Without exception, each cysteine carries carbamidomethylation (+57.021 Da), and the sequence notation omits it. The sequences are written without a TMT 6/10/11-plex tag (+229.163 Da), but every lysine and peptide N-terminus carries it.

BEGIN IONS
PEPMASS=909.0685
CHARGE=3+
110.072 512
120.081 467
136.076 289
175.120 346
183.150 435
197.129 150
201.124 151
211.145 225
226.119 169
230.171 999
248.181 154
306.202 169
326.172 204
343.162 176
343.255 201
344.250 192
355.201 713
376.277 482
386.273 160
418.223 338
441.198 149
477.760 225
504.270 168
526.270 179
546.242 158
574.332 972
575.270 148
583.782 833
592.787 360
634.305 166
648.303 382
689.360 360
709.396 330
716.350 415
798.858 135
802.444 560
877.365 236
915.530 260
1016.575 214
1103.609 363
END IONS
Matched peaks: 175.120 [y1+] | 574.332 [y5+] | 689.360 [y6+] | 802.444 [y7+] | 915.530 [y8+] | 1016.575 [y9+] | 1103.609 [y10+] | 386.273 [b1+] | 709.396 [b4+] | 355.201 [b4++] | 418.223 [b6-H3PO4++] | 343.162 [LDN internal] | 110.072 [immonium H] | 120.081 [immonium F] | 230.171 [whole tag]
Putative peptide: RHADGS[+79.9663]FS[+79.9663]DEMSTILDNLATR
Estimated probability: 0.50
Could also be: RHADGS[+79.9663]FSDEMS[+79.9663]TILDNLATR 0.40
The site of the modification is ambiguous.
Species: Mus musculus
Neutral mass: 2724.184 Da

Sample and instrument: The sample under study is from Mus musculus. Sample conditions: strain: C57BL/6J; material: pancreatic islets.